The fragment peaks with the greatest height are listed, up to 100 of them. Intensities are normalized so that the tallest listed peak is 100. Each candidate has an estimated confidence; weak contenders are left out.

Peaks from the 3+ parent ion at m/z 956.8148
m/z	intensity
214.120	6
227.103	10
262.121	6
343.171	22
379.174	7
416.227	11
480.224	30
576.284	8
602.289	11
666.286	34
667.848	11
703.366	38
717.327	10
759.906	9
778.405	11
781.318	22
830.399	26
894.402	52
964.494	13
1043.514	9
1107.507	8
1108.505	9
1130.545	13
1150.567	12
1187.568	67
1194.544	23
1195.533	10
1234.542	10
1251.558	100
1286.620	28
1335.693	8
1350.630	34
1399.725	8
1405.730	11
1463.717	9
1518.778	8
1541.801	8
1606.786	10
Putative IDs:
1. RADGIAGHSVGEIAALVGSNVIDADTGM(ox)R (confident)
Formula: C118H198N38O43S
Observed mass: 2867.423 Da
Order taken from the database: R1-D3, G4-H8, S9-V10, G11-E12, I13-A14, N20-V21, A24-D25, G27-R29
Interpreted peaks: [(214.120, "int(NV)"), (343.171, "b3"), (379.174, "y3"), (416.227, "y4-CH4SO"), (480.224, "y4"), (602.289, "y6-CH4SO"), (666.286, "y6"), (667.848, "b14++"), (703.366, "b15++"), (759.906, "b16++"), (778.405, "b8"), (781.318, "y7"), (830.399, "y8-CH4SO"), (894.402, "y8"), (964.494, "b10"), (1043.514, "y10-CH4SO"), (1107.507, "y10"), (1108.505, "y10 isotope"), (1130.545, "y11-CH4SO"), (1150.567, "b12"), (1187.568, "y12-CH4SO"), (1194.544, "y11"), (1234.542, "y12-NH3"), (1251.558, "y12"), (1350.630, "y13"), (1399.725, "y14-CH4SO"), (1405.730, "b15"), (1463.717, "y14"), (1518.778, "b16"), (1541.801, "y16-CH4SO")]

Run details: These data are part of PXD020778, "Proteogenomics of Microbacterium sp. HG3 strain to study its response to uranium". The specimen is from Microbacterium sp. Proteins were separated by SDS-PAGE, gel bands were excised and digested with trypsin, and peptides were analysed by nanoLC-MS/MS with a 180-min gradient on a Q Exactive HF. Sample details: strain: HG3. Enzyme: trypsin. Measurements were performed with Q Exactive HF as the instrument.